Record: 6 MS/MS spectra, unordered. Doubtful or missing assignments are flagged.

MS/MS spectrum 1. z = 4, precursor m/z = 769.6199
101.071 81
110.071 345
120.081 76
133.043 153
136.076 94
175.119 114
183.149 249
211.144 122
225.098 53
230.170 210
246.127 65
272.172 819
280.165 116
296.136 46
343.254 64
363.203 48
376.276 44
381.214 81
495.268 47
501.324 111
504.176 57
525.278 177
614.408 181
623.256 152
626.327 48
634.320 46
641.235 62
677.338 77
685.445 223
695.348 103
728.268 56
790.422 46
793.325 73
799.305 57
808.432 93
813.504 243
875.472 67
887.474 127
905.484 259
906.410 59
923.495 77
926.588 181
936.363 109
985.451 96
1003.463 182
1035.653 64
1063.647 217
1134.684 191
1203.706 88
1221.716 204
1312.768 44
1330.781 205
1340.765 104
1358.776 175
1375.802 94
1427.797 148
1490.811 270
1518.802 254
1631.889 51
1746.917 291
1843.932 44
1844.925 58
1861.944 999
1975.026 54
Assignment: [TMT6plex]-LGTLAQLHASHC[Carbamidomethyl]LDDLPLS[Phospho]TPSS[Phospho]PR
Confidence in the match: 80%
Could also be: [TMT6plex]-LGTLAQLHASHC[Carbamidomethyl]LDDLPLST[Phospho]PSS[Phospho]PR (15%); [TMT6plex]-LGTLAQLHASHC[Carbamidomethyl]LDDLPLS[Phospho]TPS[Phospho]SPR (5%)
Marked peaks for the leading candidate:
101.07 imm Q
110.07 imm H
133.04 imm C(cam)
175.12 y1
183.15 internal LP-28
211.14 internal LP
225.10 internal SH
230.17 whole tag
272.17 y2
296.14 internal HAS
343.25 b1
501.32 b3
504.18 internal C[Carbamidomethyl]LDD
525.28 y5-98
614.41 b4
623.26 y5
626.33 y6-98
685.45 b5
793.33 y7-98
813.50 b6
906.41 y8-98
926.59 b7
1003.46 y9-98
1035.65 a8
1063.65 b8
1134.68 b9
1203.71 b10-18
1221.72 b10
1330.78 a11
1340.77 b11-18
1358.78 b11
1490.81 a12
1518.80 b12
1631.89 b13
1746.92 b14
1843.93 b15-18
1844.93 b15-17
1861.94 b15
1975.03 b16

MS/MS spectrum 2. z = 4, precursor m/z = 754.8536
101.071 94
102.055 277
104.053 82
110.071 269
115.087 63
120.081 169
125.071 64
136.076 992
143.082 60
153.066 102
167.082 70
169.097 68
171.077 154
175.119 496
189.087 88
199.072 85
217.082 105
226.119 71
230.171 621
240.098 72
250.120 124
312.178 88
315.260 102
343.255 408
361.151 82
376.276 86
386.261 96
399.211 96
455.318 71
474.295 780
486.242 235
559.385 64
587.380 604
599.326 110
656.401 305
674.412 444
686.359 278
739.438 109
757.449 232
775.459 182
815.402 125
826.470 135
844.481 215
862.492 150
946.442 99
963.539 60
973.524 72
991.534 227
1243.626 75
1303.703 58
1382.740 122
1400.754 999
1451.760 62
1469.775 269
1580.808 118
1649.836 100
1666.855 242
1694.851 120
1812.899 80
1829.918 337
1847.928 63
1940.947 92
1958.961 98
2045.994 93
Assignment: [TMT6plex]-LMLSTSEYS[Phospho]QS[Phospho]PK[TMT6plex]MESLSSHR
Confidence in the match: 70%
Could also be: [TMT6plex]-LMLSTSEY[Phospho]SQS[Phospho]PK[TMT6plex]MESLSSHR (25%)
Marked peaks for the leading candidate:
101.07 imm Q
102.06 imm E
104.05 imm M
110.07 imm H
136.08 imm Y
171.08 internal ST-18
175.12 y1
189.09 internal ST
199.07 internal SE-18
217.08 internal SE
230.17 whole tag
312.18 y2
315.26 a1
343.26 b1
399.21 y3
455.32 internal PK[TMT6plex]
474.30 b2
486.24 y4
559.39 a3
587.38 b3
599.33 y5
656.40 b4-18
674.41 b4
686.36 y6
757.45 b5-18
775.46 b5
815.40 y7
844.48 b6-18
862.49 b6
946.44 y8
963.54 a7
973.52 b7-18
991.53 b7
1303.70 y9
1382.74 y10-18
1400.75 y10
1469.78 y11-98

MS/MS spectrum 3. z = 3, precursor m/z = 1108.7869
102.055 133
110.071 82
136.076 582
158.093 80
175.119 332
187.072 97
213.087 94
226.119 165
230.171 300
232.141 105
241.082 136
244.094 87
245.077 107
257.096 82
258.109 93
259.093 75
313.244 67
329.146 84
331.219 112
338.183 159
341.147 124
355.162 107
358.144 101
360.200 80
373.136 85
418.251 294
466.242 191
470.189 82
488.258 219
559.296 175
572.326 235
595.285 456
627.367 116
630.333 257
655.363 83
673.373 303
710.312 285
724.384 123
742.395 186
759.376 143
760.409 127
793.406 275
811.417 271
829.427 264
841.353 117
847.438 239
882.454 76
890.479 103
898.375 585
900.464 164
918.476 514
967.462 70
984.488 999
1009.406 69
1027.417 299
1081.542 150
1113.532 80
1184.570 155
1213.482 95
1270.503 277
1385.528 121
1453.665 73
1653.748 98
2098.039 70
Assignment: [Acetyl]-MT[Phospho]TES[Phospho]GSDSESK[TMT6plex]PDQEAEPQEAAGAQGR
Confidence in the match: 15%
Could also be: [Acetyl]-MTTES[Phospho]GSDS[Phospho]ESK[TMT6plex]PDQEAEPQEAAGAQGR (10%); [Acetyl]-MTTES[Phospho]GS[Phospho]DSESK[TMT6plex]PDQEAEPQEAAGAQGR (10%); [Acetyl]-MT[Phospho]TESGS[Phospho]DSESK[TMT6plex]PDQEAEPQEAAGAQGR (10%)
Marked peaks for the leading candidate:
102.06 imm E
158.09 y1-17
175.12 y1
230.17 whole tag
232.14 y2
257.10 b2-98
329.15 internal QEA
341.15 internal PDQ
355.16 internal EPQ
358.14 b3-98
360.20 y3
373.14 internal DQE
470.19 internal PDQE
488.26 y5
559.30 y6
630.33 y7
759.38 y8
967.46 y10-17
984.49 y10
1113.53 y11
1184.57 y12
1653.75 y16
2098.04 y18

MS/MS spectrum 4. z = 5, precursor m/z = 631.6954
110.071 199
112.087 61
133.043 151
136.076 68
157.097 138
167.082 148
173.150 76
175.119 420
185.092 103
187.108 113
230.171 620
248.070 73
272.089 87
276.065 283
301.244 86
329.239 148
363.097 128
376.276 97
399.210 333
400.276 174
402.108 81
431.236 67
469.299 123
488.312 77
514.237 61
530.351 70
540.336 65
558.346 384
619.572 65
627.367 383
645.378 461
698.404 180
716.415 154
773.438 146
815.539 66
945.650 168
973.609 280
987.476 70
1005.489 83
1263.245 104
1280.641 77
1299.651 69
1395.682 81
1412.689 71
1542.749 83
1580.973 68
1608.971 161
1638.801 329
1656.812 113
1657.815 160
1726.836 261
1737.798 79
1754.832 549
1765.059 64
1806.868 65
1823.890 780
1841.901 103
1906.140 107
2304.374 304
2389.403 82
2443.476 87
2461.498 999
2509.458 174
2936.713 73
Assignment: [TMT6plex]-VASASAGSC[Carbamidomethyl]DVPS[Phospho]PFNHRPGSHLDSHR
Confidence in the match: 75%
Could also be: [TMT6plex]-VASASAGS[Phospho]C[Carbamidomethyl]DVPSPFNHRPGSHLDSHR (15%)
Marked peaks for the leading candidate:
110.07 imm H
112.09 imm R-17
133.04 imm C(cam)
175.12 y1
230.17 whole tag
301.24 a1
329.24 b1
363.10 internal SC[Carbamidomethyl]D
399.21 y3
400.28 b2
469.30 b3-18
514.24 y4
530.35 a4
540.34 b4-18
558.35 b4
627.37 b5-18
645.38 b5
698.40 b6-18
716.42 b6
773.44 b7
987.48 y9-18
1005.49 y9
1280.64 y11-18
1412.69 y12
1638.80 y14-18
1656.81 y14
1657.82 y14 13C

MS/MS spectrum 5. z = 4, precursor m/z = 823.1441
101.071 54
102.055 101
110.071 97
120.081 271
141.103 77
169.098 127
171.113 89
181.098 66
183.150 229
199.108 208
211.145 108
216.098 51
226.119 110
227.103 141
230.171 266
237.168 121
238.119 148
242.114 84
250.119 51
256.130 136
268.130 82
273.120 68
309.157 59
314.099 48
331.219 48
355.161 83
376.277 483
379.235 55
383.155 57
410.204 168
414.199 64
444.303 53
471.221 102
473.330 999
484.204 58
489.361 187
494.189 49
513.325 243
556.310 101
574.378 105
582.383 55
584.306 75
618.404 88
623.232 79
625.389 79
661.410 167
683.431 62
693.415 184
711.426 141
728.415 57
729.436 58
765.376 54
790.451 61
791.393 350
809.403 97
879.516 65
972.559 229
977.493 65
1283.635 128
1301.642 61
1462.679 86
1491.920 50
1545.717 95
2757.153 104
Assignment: [TMT6plex]-TLS[Phospho]PTPAS[Phospho]ATAPTSQGIPTSDEESTPK[TMT6plex]
Confidence in the match: 30%
Could also be: [TMT6plex]-TLS[Phospho]PTPASAT[Phospho]APTSQGIPTSDEESTPK[TMT6plex] (15%); [TMT6plex]-TLS[Phospho]PTPASATAPTSQGIPT[Phospho]SDEESTPK[TMT6plex] (10%); [TMT6plex]-TLS[Phospho]PTPASATAPTS[Phospho]QGIPTSDEESTPK[TMT6plex] (10%)
Marked peaks for the leading candidate:
101.07 imm Q
102.06 imm E
230.17 whole tag
237.17 y2^2
273.12 internal SQG
331.22 b1
376.28 y1
414.20 internal PTSQ
444.30 b2
471.22 internal PTSQG
473.33 y2
513.33 b3-98
574.38 y3
584.31 internal PTSQGI
661.41 y4
711.43 b5-98
790.45 y5
791.39 b5-18
809.40 b5
879.52 b7-98
977.49 b7
1301.64 y10-18

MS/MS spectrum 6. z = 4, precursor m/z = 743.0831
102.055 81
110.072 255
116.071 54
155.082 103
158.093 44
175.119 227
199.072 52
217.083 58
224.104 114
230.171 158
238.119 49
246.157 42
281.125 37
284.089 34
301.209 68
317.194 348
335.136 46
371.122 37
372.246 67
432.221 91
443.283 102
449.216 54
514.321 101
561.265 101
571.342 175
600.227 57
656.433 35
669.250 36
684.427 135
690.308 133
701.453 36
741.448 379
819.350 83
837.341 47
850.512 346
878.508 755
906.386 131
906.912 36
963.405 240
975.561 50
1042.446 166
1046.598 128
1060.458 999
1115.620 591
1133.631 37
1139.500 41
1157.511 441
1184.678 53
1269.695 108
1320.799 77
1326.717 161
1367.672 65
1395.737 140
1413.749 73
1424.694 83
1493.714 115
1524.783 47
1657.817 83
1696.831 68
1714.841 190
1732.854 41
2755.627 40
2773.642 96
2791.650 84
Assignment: [TMT6plex]-AAAAGLGHPAS[Phospho]PGGSEDGPPGSEEEDAAR
Confidence in the match: 95%
Marked peaks:
102.06 imm E
110.07 imm H
155.08 internal PG
158.09 y1-17
175.12 y1
199.07 internal SE-18
217.08 internal SE
230.17 whole tag
246.16 y2
301.21 b1
317.19 y3
372.25 b2
432.22 y4
443.28 b3
514.32 b4
561.27 y5
571.34 b5
656.43 a6
684.43 b6
690.31 y6
741.45 b7
819.35 y7
850.51 a8
878.51 b8
906.39 y8
906.91 b18^2
963.41 y9
975.56 b9
1042.45 y10-18
1046.60 b10
1060.46 y10
1115.62 b11-98
1139.50 y11-18
1157.51 y11
1269.70 b13-98
1326.72 b14-98
1367.67 b13
1413.75 b15-98
1424.69 b14
1493.71 b15-18
1657.82 b17-98
1714.84 b18-98

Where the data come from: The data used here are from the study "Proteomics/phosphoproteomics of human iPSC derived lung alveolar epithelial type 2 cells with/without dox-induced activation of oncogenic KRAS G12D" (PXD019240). The specimen is from Homo sapiens. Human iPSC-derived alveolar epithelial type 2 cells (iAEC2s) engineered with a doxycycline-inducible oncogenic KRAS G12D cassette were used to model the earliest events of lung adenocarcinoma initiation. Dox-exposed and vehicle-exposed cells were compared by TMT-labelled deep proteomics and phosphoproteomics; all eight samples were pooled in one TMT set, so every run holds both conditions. Proteins were digested with trypsin. What were the spectra measured on? Q Exactive HF-X. Multiply charged fragments may be listed at their singly charged m/z, since the data were charge-deconvoluted.